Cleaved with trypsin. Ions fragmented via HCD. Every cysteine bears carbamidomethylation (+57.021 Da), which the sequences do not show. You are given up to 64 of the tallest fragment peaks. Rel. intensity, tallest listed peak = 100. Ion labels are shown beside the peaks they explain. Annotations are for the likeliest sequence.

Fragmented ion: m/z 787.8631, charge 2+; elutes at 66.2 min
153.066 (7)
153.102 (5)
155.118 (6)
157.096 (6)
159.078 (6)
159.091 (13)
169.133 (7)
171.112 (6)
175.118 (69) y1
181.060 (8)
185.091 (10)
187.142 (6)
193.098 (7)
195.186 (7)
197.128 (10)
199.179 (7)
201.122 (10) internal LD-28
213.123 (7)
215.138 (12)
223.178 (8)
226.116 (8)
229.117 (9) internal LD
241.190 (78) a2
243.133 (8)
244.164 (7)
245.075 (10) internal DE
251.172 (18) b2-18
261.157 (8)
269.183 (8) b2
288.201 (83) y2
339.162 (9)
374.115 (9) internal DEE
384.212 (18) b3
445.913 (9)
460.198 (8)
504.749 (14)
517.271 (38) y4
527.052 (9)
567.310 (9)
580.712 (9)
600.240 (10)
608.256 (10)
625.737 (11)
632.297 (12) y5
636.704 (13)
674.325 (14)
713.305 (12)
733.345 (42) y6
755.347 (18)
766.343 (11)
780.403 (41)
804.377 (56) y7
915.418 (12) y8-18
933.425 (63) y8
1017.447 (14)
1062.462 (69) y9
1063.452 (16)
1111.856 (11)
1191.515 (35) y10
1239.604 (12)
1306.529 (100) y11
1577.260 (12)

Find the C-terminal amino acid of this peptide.
Residue: arginine (R).

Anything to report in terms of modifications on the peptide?
Yes, it carries acetylation on the N-terminus.

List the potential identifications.
[Acetyl]-LLDEEEATDNDLR - secure, 99%

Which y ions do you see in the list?
y1, y2, y4, y5, y6, y7, y8, y9, y10 and y11.

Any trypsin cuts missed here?
No missed sites.

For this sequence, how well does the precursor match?
The m/z calculates to 787.8627, so the error is +0.6 ppm.